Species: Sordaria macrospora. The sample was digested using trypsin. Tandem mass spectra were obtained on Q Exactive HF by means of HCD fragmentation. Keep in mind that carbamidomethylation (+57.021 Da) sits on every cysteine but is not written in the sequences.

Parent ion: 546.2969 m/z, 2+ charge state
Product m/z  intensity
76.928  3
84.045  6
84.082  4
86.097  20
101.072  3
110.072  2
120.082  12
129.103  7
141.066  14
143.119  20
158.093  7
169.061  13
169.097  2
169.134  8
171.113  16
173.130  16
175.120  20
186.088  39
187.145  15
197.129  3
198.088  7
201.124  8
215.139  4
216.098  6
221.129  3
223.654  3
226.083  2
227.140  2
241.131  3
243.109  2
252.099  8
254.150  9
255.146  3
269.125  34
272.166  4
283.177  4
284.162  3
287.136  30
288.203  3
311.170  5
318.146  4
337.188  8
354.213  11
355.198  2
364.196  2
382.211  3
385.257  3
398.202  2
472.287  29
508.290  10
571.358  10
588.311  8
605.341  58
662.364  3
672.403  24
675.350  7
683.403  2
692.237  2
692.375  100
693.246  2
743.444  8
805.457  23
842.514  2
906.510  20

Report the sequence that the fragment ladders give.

At charge 2+, a precursor m/z of 546.2969 gives a neutral mass of 1090.579 Da.

Beginning at water plus a proton (19.018), read the y ions from the C-terminus:
y1 175.120: +156.102 = R
y2 288.203: +113.083 = L/I
y4 508.290: +220.087 = a gap, perhaps G + Y
y5 605.341: +97.051 = P
y6 692.375: +87.034 = S
y7 805.457: +113.082 = L/I
y8 906.510: +101.053 = T
From the end of the y ladder to the whole peptide (MH+): 185.08 = a gap, perhaps A + N, or G + Q

b ladder (N-terminus first), start = proton (1.007):
b2 186.088: +185.081 = a gap, perhaps A + N, or G + Q
b3 287.136: +101.048 = T

The steps fix <gap 185.081>TLSP<gap 220.087>LR, where a mass stands for residues that they leave open. Read L as L or I.

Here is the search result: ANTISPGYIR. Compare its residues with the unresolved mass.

AN accounts for the 185.081 gap (calc. 185.080).
GY accounts for the 220.087 gap (calc. 220.085).
Its calculated mass is 1090.577 Da, and the precursor gives 1090.579.

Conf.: 0.99
What each peak is: 86.097 immonium L/I, 158.093 a2, 169.061 b2-NH3, 173.130 int(IS-CO), 175.120 y1, 186.088 b2, 187.145 int(TI-CO), 197.129 int(TI-H2O), 198.088 int(NT-H2O), 201.124 int(IS), 215.139 int(TI), 216.098 int(NT), 269.125 b3-H2O, 287.136 b3, 288.203 y2, 318.146 int(PGY), 355.198 int(ISPG), 382.211 b4-H2O, 508.290 y4, 588.311 y5-NH3, 605.341 y5, 675.350 y6-NH3, 692.375 y6, 805.457 y7, 906.510 y8